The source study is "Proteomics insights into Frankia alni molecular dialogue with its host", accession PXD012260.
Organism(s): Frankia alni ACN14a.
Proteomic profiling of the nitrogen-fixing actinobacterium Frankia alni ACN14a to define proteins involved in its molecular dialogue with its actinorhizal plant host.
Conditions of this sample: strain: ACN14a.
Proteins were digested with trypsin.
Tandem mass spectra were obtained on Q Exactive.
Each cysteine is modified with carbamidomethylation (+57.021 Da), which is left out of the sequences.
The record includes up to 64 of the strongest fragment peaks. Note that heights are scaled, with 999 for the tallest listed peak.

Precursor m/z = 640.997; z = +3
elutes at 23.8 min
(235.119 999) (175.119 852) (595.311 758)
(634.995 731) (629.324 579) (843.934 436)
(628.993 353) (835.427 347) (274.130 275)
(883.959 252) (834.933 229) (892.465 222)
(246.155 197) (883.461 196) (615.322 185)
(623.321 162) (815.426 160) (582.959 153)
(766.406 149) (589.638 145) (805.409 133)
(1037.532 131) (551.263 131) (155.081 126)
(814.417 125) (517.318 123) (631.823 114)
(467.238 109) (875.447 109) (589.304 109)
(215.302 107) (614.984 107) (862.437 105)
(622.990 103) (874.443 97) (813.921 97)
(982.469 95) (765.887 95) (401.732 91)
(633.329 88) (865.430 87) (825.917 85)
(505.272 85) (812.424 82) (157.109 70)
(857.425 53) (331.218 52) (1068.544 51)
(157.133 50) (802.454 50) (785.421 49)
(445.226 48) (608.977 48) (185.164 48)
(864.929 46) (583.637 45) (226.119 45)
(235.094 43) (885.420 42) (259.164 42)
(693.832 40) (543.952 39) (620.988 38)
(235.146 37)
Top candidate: HPGFGGTPRPDGIDSVRR
Confidence: high
Lower-ranked matches: -
PTMs: none
Calculated mass: 1919.9714 Da
Bonds covered: 7 of 17
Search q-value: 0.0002
From protein: Hydrolase (FRAAL0572, Q0RT55)
Residues: 53-70
Species: Frankia alni
Order not fixed by the main ion series: F4-D11, G12-D14, S15-V16
Fragment annotation: int(PG) = 155.08, y1-H2O = 157.11, y1 = 175.12, b2 = 235.12, y4^2 = 259.16, b3-H2O = 274.13, y2 = 331.22, y7^2 = 401.73, b9-H2O^2 = 445.23, y4 = 517.32, y15^3 = 543.95, b11-H2O^2 = 551.26, y17^3 = 595.31, y5-NH3 = 615.32, precursor-H2O^3 = 635.00, b14-H2O^2 = 693.83, y7-NH3 = 785.42, y7 = 802.45, y15^2 = 815.43, y16-H2O^2 = 834.93, y16-NH3^2 = 835.43, y16^2 = 843.93, b17-H2O^2 = 864.93, b17-NH3^2 = 865.43, y17-H2O^2 = 883.46, y17-NH3^2 = 883.96, y17^2 = 892.47